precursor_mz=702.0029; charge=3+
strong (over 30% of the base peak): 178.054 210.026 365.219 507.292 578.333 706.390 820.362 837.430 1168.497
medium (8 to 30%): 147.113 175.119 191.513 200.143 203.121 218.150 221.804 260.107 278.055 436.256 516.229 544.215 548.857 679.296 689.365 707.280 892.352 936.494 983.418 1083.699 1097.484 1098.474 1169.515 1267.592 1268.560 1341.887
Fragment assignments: y1 147.113, y2 218.150, int MQ 260.107, y3 365.219, y4 436.256, y5 507.292, b5 544.215, y6 578.333, y7-17 689.365, y7 706.390, b6 707.280, b7 820.362, y8 837.430, y9 936.494, b8 983.418, b10 1168.497
Best hit: YGADHYIYNAVMQAAAFAK, almost certain
PTMs: none
Matched intensity: 63%
Backbone bonds with an ion: 13 of 18
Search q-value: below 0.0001
Source protein: Mitochondrial RNA binding complex 1 subunit (LtaPh_2119400, A0A640KLW5)
Location: 140-158
Species: Leishmania tarentolae
Order not shown by the fragments: Y1-H5, N9-A10

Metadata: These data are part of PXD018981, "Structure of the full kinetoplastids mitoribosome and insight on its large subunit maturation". Species in the dataset: Leishmania tarentolae and Trypanosoma cruzi cruzi. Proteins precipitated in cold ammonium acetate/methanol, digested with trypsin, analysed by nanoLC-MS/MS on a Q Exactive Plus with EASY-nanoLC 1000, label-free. The digest was prepared with trypsin.